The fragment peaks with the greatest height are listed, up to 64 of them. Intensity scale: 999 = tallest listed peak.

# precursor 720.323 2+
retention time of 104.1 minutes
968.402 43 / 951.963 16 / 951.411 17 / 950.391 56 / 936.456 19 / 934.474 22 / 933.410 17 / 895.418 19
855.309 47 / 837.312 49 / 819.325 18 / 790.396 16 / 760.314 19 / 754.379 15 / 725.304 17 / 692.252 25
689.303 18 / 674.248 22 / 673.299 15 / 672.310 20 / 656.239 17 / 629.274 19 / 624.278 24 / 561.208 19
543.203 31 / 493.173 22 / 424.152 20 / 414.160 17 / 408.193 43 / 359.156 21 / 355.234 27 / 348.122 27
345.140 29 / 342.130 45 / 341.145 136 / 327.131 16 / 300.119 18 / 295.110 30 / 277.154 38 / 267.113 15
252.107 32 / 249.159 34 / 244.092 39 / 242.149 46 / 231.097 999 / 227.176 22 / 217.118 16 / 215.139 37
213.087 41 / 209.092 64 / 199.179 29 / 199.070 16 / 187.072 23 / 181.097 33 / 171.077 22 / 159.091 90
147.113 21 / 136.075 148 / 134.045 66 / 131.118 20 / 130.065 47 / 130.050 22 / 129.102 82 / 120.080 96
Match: GGETSEMYLIQPD
Confidence: 99%
Mods: none | Formula: C61H94N14O24S | Theoretical neutral mass: 1438.6286 Da | Bond coverage: 8 of 12 | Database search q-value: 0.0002 | Protein: Fibrinogen beta chain (FGB, P02675) | Order taken from the database: G1-E3, S5-E6, Y8-L9
Fragment ions:
  134.045 y1
  136.075 imm(Y)
  187.072 internal GE
  199.179 internal LI-CO
  213.087 y2-H2O
  227.176 internal LI
  231.097 y2
  242.149 internal IQ
  244.092 b3
  249.159 internal YL-CO
  277.154 internal YL
  295.110 internal MY
  327.131 b4-H2O
  341.145 y3-H2O
  342.130 y3-NH3
  345.140 b4
  348.122 internal SEM
  355.234 internal LIQ
  359.156 y3
  408.193 internal MYL
  414.160 b5-H2O
  424.152 internal EMY
  543.203 b6-H2O
  561.208 b6
  674.248 b7-H2O
  692.252 b7
  837.312 b8-H2O
  950.391 b9-H2O
  968.402 b9

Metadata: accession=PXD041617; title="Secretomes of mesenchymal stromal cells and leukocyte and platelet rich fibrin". The sample was obtained from Homo sapiens. Sample conditions: material: L-PRF conditioned medium; extract: conditioned medium, 3 kDa ultrafiltration. Digestion: trypsin. The mass spectrometer used was LTQ Orbitrap Elite, with HCD as the fragmentation method.